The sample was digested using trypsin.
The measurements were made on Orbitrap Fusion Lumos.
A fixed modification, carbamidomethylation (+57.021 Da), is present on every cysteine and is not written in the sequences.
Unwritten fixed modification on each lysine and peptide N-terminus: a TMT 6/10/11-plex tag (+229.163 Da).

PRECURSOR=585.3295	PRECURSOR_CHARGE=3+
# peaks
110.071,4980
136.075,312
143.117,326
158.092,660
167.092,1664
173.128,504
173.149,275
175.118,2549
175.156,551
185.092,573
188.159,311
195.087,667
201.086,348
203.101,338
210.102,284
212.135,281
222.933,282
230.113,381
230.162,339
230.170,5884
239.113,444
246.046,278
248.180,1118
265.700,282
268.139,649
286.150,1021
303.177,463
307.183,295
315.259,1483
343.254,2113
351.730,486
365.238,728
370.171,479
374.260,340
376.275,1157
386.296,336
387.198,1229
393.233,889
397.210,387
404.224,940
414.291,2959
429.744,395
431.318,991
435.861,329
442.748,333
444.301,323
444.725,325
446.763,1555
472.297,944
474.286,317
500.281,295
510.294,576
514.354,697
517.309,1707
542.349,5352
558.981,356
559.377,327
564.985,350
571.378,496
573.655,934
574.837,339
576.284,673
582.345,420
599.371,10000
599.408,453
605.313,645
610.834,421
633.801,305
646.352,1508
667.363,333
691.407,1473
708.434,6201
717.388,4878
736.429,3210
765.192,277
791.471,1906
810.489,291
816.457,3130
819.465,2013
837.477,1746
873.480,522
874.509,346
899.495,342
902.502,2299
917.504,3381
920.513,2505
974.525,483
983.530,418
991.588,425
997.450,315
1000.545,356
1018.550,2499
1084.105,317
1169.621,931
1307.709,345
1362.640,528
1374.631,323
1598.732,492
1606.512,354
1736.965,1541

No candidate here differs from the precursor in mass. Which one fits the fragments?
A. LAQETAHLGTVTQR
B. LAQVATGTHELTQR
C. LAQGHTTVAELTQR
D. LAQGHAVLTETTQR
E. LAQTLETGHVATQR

C, i.e. LAQGHTTVAELTQR. Totals of matched b and y ions: 6 for A, 8 for B, 15 for C, 9 for D and 6 for E.

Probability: 99%
Peak identities: 599.37 b4; 708.43 a5; 230.17 cleaved tag; 542.35 b3; 110.07 immonium H; 717.39 y6; 917.50 y8; 736.43 b5; 816.46 y7; 414.29 b2; 175.12 y1; 920.51 b7-H2O; 1018.55 y9; 343.25 b1; 819.47 b6-H2O; 837.48 b6; 517.31 y4; 167.09 internal GH-CO; 646.35 y5; 315.26 a1; 387.20 y3-NH3; 286.15 y2-NH3; 404.22 y3; 514.35 a3; 195.09 internal GH; 158.09 y1-NH3; 510.29 b8-H2O^2; 185.09 internal TT-H2O; 571.38 a4; 303.18 y2; 239.11 internal HT; 582.35 b4-NH3; 230.11 internal TQ; 1000.55 y9-H2O; 201.09 internal AE; 899.50 y8-H2O; 203.10 internal TT; 386.30 a2; 667.36 b11-NH3^2; 500.28 y4-NH3